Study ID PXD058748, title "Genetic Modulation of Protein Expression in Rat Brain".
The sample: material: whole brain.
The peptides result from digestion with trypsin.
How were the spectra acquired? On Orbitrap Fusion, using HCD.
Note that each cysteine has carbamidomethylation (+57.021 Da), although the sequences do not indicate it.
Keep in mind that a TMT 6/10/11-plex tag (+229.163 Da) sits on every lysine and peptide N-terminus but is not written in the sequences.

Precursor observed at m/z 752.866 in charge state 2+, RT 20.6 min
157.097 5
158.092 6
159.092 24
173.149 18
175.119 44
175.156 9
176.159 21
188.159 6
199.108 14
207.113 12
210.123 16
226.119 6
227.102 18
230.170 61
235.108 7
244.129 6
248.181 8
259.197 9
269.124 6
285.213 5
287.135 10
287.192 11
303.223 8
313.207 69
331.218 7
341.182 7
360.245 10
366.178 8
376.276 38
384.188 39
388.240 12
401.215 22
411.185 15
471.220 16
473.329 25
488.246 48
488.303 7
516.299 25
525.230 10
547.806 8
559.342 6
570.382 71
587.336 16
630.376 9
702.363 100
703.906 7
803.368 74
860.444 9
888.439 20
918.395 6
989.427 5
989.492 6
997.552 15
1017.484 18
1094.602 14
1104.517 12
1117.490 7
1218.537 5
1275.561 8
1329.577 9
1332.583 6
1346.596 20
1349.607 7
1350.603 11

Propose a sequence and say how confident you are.
GTQADWESPER (prob. 0.99)

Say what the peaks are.
y1-NH3 158.09, W immonium 159.09, y1 175.12, int(PE-CO) 199.11, int(PE) 227.10, tag ion 230.17, a1 259.20, y2-NH3 287.14, b1 287.19, a2 360.25, y3-NH3 384.19, b2 388.24, y3 401.22, y4-NH3 471.22, y4 488.25, a3 488.30, b3 516.30, a4 559.34, b4 587.34, b5 702.36, y6 803.37, a6 860.44, b6 888.44, y7 918.40, y8 989.43, a7 989.49, b7 1017.48, b8 1104.52, y9 1117.49, y10 1218.54

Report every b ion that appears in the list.
b1, b2, b3, b4, b5, b6, b7 and b8.